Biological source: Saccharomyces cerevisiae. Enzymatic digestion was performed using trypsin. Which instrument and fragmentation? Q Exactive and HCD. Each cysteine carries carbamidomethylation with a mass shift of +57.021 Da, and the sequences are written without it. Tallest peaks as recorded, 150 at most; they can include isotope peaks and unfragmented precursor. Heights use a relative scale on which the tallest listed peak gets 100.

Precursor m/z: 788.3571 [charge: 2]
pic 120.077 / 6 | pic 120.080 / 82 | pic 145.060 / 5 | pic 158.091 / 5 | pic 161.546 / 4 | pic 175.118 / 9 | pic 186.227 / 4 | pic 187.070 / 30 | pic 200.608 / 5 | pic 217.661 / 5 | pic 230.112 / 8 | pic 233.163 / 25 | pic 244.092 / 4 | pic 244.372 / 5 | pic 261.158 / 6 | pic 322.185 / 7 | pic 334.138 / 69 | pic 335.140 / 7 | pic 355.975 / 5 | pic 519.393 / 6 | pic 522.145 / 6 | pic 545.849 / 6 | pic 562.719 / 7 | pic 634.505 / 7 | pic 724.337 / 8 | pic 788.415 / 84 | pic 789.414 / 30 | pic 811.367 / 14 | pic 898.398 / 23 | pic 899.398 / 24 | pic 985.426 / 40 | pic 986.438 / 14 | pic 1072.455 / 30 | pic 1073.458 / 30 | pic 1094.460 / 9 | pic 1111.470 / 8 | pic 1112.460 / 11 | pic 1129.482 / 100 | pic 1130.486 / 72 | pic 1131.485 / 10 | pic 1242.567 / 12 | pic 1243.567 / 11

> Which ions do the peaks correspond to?
175.118 y1 +R; 322.185 y2 +F; 724.337 y6; 811.367 y7 +S; 898.398 y8 +S; 985.426 y9 +S; 1072.455 y10 +S; 1129.482 y11 +G; 1242.567 y12 +L; 187.070 b2 +GE; 334.138 b3 +F; 158.091 y1-NH3; 1111.470 y11-H2O; 1112.460 y11-NH3; 145.060 GS internal; 233.163 FL-CO internal; 261.158 FL internal; 120.080 Imm-F; 335.140 b3 iso1; 899.398 y8 iso1; 986.438 y9 iso1; 1073.458 y10 iso1; 1130.486 y11 iso1; 1131.485 y11 iso2; 1243.567 y12 iso1

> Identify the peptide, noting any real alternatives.
GEFLGSSSSNNSSFR
How sure: near certain, 99%
Runners-up: none

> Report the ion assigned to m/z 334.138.
The annotation at m/z 334.138 is b3, which stands for the first 3 residues (GEF), charge 1+.

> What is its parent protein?
Restriction of telomere capping protein 1 (RTC1, Q08281), residues 31 to 45.

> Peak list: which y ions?
y1, y2, y6, y7, y8, y9, y10, y11 and y12.

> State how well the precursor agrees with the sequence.
Computed m/z 788.3553, giving +2.2 ppm error.